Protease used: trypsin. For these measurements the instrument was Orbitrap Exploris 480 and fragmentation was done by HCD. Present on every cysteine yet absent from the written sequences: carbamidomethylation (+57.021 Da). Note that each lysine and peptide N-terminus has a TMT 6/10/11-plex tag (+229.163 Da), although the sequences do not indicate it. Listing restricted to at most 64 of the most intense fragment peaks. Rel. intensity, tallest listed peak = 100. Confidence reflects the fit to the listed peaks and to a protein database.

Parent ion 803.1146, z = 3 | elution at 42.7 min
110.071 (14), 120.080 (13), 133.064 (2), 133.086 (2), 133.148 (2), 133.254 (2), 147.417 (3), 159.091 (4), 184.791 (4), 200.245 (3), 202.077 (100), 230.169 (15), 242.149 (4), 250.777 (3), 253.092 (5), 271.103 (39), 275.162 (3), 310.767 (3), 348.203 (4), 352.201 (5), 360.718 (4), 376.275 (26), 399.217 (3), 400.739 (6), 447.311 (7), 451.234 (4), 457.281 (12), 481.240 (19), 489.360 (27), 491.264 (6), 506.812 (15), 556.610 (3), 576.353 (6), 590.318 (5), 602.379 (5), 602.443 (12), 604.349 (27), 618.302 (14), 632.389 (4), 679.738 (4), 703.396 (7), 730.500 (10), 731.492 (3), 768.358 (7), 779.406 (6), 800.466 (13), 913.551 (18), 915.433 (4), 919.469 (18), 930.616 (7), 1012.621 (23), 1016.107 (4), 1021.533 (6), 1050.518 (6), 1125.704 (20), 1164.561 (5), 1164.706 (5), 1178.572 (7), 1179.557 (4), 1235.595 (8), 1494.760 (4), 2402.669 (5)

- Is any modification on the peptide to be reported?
  No.

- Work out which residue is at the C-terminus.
  The residue is lysine (K).

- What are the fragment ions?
  376.275 y1 +K, 489.360 y2 +I, 602.443 y3 +I, 730.500 y4 +Q, 930.616 y6 +SI, 590.318 b4, 703.396 b5 +L, 919.469 b7 +TD, 1050.518 b8 +M, 1178.572 b9 +Q, 1235.595 b10 +G, 230.169 cleaved tag

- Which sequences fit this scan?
  TAGMLTDMQGIESIQIIK
Posterior probability: 0.99

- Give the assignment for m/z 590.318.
  You are looking at b4 at m/z 590.318, which corresponds to the first 4 residues (TAGM), charge 1+.

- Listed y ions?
  y1, y2, y3, y4 and y6.